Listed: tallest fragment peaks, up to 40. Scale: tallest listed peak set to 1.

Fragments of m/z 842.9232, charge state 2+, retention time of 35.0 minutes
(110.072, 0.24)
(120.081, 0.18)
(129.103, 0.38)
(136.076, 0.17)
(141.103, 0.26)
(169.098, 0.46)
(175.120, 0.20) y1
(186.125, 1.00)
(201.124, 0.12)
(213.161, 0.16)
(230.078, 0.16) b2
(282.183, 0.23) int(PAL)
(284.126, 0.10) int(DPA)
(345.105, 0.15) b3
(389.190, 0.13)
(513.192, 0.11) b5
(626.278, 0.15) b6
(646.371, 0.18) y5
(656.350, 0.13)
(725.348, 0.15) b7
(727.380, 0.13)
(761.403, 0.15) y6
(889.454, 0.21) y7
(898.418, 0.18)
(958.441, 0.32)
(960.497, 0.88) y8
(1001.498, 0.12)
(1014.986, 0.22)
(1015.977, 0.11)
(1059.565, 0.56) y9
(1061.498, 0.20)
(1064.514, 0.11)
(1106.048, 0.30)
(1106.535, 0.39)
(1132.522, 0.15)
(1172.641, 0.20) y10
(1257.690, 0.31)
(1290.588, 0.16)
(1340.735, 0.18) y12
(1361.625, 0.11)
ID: NDDPALVAQDWATIR (prob. 99%)
Chemical formula: C73H113N21O25
Calculated mass: 1683.8216 Da
Mass error: +6.0 ppm
Matched intensity: 37%
Cleavages seen: 9 of 14
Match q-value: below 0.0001
Taxon: Nitratidesulfovibrio vulgaris

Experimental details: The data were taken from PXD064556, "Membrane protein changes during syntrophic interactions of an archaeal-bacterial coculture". Species in the dataset: Nitratidesulfovibrio vulgaris str. Hildenborough and Methanococcus maripaludis S2. The sample: material: whole cells; medium: CCMA medium, anaerobic, 37 °C; time: stationary phase. Digested with trypsin. MS instrument: Orbitrap Exploris 480 | fragmentation: HCD.